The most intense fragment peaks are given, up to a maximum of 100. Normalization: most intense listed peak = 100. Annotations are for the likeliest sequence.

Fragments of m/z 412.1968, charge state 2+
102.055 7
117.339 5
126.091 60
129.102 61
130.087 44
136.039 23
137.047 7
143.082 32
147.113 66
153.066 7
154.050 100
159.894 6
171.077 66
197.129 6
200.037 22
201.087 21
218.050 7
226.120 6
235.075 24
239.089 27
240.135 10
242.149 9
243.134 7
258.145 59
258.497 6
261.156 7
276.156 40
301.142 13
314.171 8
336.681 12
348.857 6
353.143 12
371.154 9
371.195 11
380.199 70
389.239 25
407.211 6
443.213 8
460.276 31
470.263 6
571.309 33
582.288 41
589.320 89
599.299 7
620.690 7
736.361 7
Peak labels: 589.320 y5; 380.199 prec-CH4SO 2+; 147.113 y1; 171.077 b2-CH4SO; 129.102 y1-H2O; 258.145 y2-H2O; 130.087 y1-NH3; 276.156 y2; 571.309 y5-H2O; 460.276 y4; 389.239 y3; 235.075 b2; 371.154 b4-CH4SO; 314.171 int EAL; 443.213 int EALE; 102.055 immonium E; 736.361 y6
Candidate sequences:
1) SM(ox)EALEK, secure, 99%
Mods: oxidation on M2
Precursor error: -0.3 ppm
Intensity explained: 57%
Order taken from the database: none

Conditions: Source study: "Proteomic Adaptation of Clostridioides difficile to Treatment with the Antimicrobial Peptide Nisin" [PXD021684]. Sample origin: Clostridioides difficile 630. The protein sample was treated with trypsin for digestion. Fragmentation type: HCD.